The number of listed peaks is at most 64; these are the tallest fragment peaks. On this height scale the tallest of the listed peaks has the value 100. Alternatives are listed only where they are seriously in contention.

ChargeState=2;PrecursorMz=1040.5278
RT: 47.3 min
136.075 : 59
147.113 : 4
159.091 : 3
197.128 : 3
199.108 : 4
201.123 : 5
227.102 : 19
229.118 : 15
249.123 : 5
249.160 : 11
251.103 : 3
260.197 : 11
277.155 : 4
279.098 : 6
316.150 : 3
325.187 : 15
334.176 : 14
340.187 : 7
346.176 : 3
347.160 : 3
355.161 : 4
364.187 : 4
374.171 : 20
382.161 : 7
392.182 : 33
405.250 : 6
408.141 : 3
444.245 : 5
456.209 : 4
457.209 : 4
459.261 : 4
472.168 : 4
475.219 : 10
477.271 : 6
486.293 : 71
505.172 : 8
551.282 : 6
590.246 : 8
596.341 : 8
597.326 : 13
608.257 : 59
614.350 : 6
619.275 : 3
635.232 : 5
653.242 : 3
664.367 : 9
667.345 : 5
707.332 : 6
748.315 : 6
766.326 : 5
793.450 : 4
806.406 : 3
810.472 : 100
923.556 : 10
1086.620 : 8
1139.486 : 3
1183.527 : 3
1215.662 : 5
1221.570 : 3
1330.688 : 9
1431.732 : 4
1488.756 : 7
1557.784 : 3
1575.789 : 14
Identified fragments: y(1)+ +K at 147.113 | y(2)+ +L at 260.197 | y(4)+ +PE at 486.293 | y(5)+ +Q at 614.350 | y(7)+ +PV at 810.472 | y(8)+ +I at 923.556 | y(9)+ +Y at 1086.620 | y(10)+ +E at 1215.662 | y(11)+ +N[Deamidated] at 1330.688 | y(12)+ +T at 1431.732 | y(13)+ +G at 1488.756 | y(14)+ +S at 1575.789 | b(2)+ +LD at 229.118 | b(3)+ +Y at 392.182 | y(5)-H2O+ at 596.341 | y(5)-NH3+ at 597.326 | y(7)-NH3+ at 793.450 | y(14)-H2O+ at 1557.784 | b(3)-H2O+ at 374.171 | b(10)-H2O+ at 1139.486 | a(2)+ at 201.123 | a(3)+ at 364.187 | internal-PV at 197.128 | internal-PE-CO at 199.108 | internal-PE at 227.102 | internal-YI-CO at 249.160 | internal-DY-CO at 251.103 | internal-YI at 277.155 | internal-DY at 279.098 | internal-PVQ at 325.187 | internal-PEL at 340.187 | internal-QPE at 355.161 | internal-N[Deamidated]EY at 408.141 | internal-PVQPE at 551.282 | internal-PVQPEL at 664.367 | imm(Y) at 136.075
Possible peptides:
1. LDYISGTN[Deamidated]EYIPVQPELK	0.99
Calculated monoisotopic mass: 2079.0412 Da | Error: -0.1 ppm | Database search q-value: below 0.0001

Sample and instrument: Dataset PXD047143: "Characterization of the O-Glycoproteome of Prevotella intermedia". The sample was obtained from Prevotella intermedia ATCC 25611 = DSM 20706. The sample: strain: ATCC 25611. Cleaved with trypsin. Data were collected on Orbitrap Fusion Lumos.